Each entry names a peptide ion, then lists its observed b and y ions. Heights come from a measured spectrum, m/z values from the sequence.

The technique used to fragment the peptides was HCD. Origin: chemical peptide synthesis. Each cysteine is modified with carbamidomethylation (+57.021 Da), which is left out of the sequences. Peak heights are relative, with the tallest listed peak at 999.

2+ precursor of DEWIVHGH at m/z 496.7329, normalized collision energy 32
156.0768,350 y1
213.0982,799 y2
245.0768,400 b2
281.6584,30 y5²⁺
350.1571,999 y3
374.6981,170 y6²⁺
431.1561,350 b3
449.2256,959 y4
544.2402,70 b4
562.3096,789 y5
748.3889,490 y6

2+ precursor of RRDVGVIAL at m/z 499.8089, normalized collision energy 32
132.1019,241 y1
203.1390,396 y2
264.1561,34 b4²⁺
292.6668,155 b5²⁺
313.2095,69 b2
316.2231,52 y3
342.2010,620 b6²⁺
398.7430,999 b7²⁺
428.2365,138 b3
434.2616,723 b8²⁺
527.3049,34 b4
571.3813,34 y6
584.3263,34 b5
683.3947,207 b6
796.4788,86 b7
867.5159,34 b8

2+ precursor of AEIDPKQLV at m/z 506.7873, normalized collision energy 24
118.0863,250 y1
201.0870,969 b2
231.1703,140 y2
292.6920,50 y5²⁺
314.1711,160 b3
359.2289,30 y3
391.7058,110 b7²⁺
406.7475,180 y7²⁺
429.1980,200 b4
471.2687,20 y8²⁺
487.3239,40 y4
584.3766,999 y5
654.3457,90 b6
699.4036,470 y6
782.4043,539 b7
812.4876,629 y7
895.4883,430 b8
941.5302,10 y8

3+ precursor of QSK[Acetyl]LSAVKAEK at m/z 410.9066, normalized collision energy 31
147.1128,549 y1
216.0979,30 b2
238.1474,150 y4²⁺
276.1554,230 y2
287.6816,190 y5²⁺
323.2001,240 y6²⁺
329.1819,200 b6²⁺
347.1925,979 y3
366.7162,879 y7²⁺
386.2034,60 b3
423.2582,440 y8²⁺
475.2875,999 y4
499.2875,150 b4
508.3109,200 y9²⁺
542.8035,100 b10²⁺
551.8270,100 y10²⁺
574.3559,589 y5
586.3195,240 b5
645.3930,539 y6
732.4250,999 y7
845.5091,270 y8

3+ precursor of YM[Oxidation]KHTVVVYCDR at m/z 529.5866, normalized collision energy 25
175.1190,60 y1
290.1459,30 y2
307.1236,150 y4²⁺
311.1060,50 b2
339.1574,120 b5²⁺
388.6916,629 b6²⁺
406.1920,50 y6²⁺
438.2258,629 b7²⁺
450.1765,280 y3
487.7600,370 b8²⁺
506.2500,20 y8²⁺
569.2917,60 b9²⁺
574.7795,40 y9²⁺
576.2599,30 b4
613.2399,999 y4
638.8270,100 y10²⁺
677.3076,60 b5
706.8205,50 b11²⁺
712.3083,889 y5
776.3760,150 b6
811.3767,759 y6
875.4444,100 b7
910.4451,70 y7
974.5128,40 b8
1011.4928,20 y8

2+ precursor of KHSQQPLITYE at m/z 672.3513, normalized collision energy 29
148.0604,330 y1
266.1612,120 b2
305.1588,10 b5²⁺
311.1237,999 y2
353.1932,30 b3
353.6852,100 b6²⁺
410.2272,440 b7²⁺
412.1714,270 y3
466.7693,260 b8²⁺
517.2931,400 b9²⁺
525.2555,60 y4
598.8248,110 b10²⁺
609.3104,260 b5
706.3631,20 b6
735.3923,100 y6
819.4471,220 b7
932.5312,500 b8
1033.5789,280 b9
1196.6422,20 b10

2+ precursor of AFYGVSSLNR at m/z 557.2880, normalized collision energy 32
175.1190,60 y1
219.1128,400 b2
289.1619,40 y2
338.1928,20 y6²⁺
382.1761,40 b3
402.2459,60 y3
439.1976,90 b4
448.2352,50 y8²⁺
489.2780,190 y4
538.2660,10 b5
576.3100,889 y5
675.3784,250 y6
732.3999,999 y7
895.4632,729 y8

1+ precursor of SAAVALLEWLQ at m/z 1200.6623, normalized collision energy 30
147.0764,180 y1
230.1135,250 b3
260.1605,210 y2
329.1819,420 b4
400.2191,999 b5
446.2398,110 y3
513.3031,829 b6
626.3872,609 b7
755.4298,430 b8
941.5091,380 b9
1054.5931,230 b10

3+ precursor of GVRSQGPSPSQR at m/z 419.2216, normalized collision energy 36
157.0972,150 b2
175.1190,250 y1
244.1348,170 y4²⁺
303.1775,80 y2
313.1983,100 b3
390.2096,360 y3
400.2303,70 b4
487.2623,999 y4
528.2889,120 b5
550.2838,70 y10²⁺
574.2944,340 y5
585.3104,539 b6
671.3471,100 y6
728.3686,90 y7

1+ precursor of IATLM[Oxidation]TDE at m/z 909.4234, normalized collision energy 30
185.1284,200 b2
263.0874,140 y2
286.1761,819 b3
399.2602,240 b4
511.1704,999 y4
546.2956,220 b5
624.2545,210 y5
725.3022,120 y6
762.3702,160 b7

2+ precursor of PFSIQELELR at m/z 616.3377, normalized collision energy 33
175.1190,60 y1
245.1284,280 b2
288.2030,110 y2
332.1605,200 b3
417.2456,100 y3
445.2445,20 b4
530.3297,100 y4
573.3031,40 b5
659.3723,180 y5
702.3457,20 b6
787.4308,400 y6
900.5149,210 y7
987.5469,999 y8
1134.6154,350 y9